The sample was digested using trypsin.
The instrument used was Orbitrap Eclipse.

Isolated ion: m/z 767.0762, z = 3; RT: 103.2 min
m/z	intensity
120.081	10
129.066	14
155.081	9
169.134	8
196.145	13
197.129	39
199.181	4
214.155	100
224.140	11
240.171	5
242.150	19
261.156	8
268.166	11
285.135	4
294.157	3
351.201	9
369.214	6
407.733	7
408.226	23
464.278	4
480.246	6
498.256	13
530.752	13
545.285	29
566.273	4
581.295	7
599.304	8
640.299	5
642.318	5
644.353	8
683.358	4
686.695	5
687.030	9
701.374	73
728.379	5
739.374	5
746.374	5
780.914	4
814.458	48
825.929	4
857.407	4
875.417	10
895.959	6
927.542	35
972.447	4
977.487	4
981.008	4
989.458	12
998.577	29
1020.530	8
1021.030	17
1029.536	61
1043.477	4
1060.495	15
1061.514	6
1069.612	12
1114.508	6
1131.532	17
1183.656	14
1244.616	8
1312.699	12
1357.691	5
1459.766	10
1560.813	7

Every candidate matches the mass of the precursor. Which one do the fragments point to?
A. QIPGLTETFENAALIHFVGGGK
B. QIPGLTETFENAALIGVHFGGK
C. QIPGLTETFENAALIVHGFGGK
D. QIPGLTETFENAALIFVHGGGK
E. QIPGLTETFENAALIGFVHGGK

The answer is B, QIPGLTETFENAALIGVHFGGK. b and y ions with a match: 17 for A, 20 for B, 18 for C, 17 for D and 18 for E.

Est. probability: 0.99
Identified fragments: 261.156 y3; 408.226 y4; 545.285 y5; 644.353 y6; 701.374 y7; 814.458 y8; 407.733 y8^2+; 927.542 y9; 464.278 y9^2+; 998.577 y10; 1069.612 y11; 1183.656 y12; 1312.699 y13; 1459.766 y14; 1560.813 y15; 780.914 y15^2+; 895.959 y17^2+; 981.008 y19^2+; 1029.536 y20^2+; 686.695 y20^3+; 242.150 b2; 1020.530 y20-H2O^2+; 1021.030 y20-NH3^2+; 224.140 b2-H2O; 214.155 a2; 155.081 PG internal; 268.166 IPG internal; 285.135 HF internal; 294.157 GVH internal; 369.214 PGLT internal; 498.256 PGLTE internal; 599.304 PGLTET internal; 120.081 imm(F); 687.030 y20^3+ isotope